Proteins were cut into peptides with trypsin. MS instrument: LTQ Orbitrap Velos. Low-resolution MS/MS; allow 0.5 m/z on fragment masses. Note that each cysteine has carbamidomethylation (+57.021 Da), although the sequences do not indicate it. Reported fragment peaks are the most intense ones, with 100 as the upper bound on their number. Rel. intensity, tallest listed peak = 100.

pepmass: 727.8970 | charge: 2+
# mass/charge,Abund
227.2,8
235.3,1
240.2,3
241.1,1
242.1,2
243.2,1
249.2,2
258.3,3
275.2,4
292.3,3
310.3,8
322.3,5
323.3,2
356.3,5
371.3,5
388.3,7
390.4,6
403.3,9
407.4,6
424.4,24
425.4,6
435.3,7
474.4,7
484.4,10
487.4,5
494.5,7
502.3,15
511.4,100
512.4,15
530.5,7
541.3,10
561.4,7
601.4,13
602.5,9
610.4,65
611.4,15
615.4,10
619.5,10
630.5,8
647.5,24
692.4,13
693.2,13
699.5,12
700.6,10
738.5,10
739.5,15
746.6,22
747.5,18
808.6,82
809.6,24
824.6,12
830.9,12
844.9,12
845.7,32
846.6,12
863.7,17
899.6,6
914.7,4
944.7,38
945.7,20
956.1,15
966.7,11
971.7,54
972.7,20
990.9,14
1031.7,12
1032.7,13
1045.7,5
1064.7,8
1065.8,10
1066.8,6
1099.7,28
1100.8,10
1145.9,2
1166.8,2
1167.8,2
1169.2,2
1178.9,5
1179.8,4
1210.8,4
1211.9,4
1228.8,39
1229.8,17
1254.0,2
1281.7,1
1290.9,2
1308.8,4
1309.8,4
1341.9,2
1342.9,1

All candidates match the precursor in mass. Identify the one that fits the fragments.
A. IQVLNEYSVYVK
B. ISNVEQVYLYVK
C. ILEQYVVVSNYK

C
Matched b and y ions: 3 for A, 2 for B and 19 for C.

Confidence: almost certain, 99%
What each peak is:
| m/z | ion |
|---|---|
| 511.4 | y4 |
| 808.6 | y7 |
| 610.4 | y5 |
| 971.7 | y8 |
| 1228.8 | y10 |
| 944.7 | b8 |
| 845.7 | b7 |
| 1099.7 | y9 |
| 647.5 | b5 |
| 809.6 | y7 M+1 |
| 424.4 | y3 |
| 746.6 | b6 |
| 972.7 | y8 M+1 |
| 945.7 | b8 M+1 |
| 1229.8 | y10 M+1 |
| 512.4 | y4 M+1 |
| 611.4 | y5 M+1 |
| 1031.7 | b9 |
| 846.6 | b7 M+1 |
| 619.5 | a5 |
| 1100.8 | y9 M+1 |
| 484.4 | b4 |
| 630.5 | b5-17 |
| 310.3 | y2 |
| 227.2 | b2 |
| 407.4 | y3-17 |
| 425.4 | y3 M+1 |
| 356.3 | b3 |
| 1308.8 | b11 |
| 1210.8 | y10-18 |
| 1309.8 | b11 M+1 |
| 292.3 | y2-18 |
| 1145.9 | b10 |
| 1341.9 | y11 |
| 1290.9 | b11-18 |
| 1342.9 | y11 M+1 |